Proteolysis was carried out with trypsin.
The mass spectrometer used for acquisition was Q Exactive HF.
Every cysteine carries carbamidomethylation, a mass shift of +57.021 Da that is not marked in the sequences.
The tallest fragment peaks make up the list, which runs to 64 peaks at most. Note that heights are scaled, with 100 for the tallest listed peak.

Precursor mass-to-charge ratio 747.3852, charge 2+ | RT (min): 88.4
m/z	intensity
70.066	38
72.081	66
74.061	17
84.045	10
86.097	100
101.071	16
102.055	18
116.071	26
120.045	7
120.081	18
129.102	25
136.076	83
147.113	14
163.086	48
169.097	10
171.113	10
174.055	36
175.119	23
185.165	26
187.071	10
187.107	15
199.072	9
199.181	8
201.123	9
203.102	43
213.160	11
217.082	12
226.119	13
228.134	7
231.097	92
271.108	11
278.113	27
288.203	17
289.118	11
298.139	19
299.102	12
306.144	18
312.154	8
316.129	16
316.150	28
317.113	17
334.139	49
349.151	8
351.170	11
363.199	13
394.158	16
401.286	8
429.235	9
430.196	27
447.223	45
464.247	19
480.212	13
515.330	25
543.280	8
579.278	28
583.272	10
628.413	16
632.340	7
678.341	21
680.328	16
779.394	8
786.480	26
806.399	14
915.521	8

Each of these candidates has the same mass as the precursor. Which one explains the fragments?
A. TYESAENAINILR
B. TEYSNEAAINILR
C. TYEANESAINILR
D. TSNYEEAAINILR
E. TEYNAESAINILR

Candidate E: TEYNAESAINILR. b and y ions matched: 6 for A, 8 for B, 8 for C, 5 for D and 10 for E.

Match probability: 99%
Fragment ions: 74.061 a1, 84.045 E-H2O immonium, 86.097 L/I immonium, 102.055 E immonium, 136.076 Y immonium, 175.119 y1, 203.102 a2, 231.097 b2, 288.203 y2, 349.151 int YNA, 394.158 b3, 401.286 y3, 515.330 y4, 628.413 y5, 632.340 y11++, 786.480 y7, 915.521 y8
Likely interfering peptide: VSELGNLVSLEM[+15.9949]GK, 2+, precursor 746.39. Ions: 147.113 y1, 187.107 b2, 316.150 b3, 351.170 y3, 429.235 b4, 480.212 y4, 680.328 y6, 779.394 y7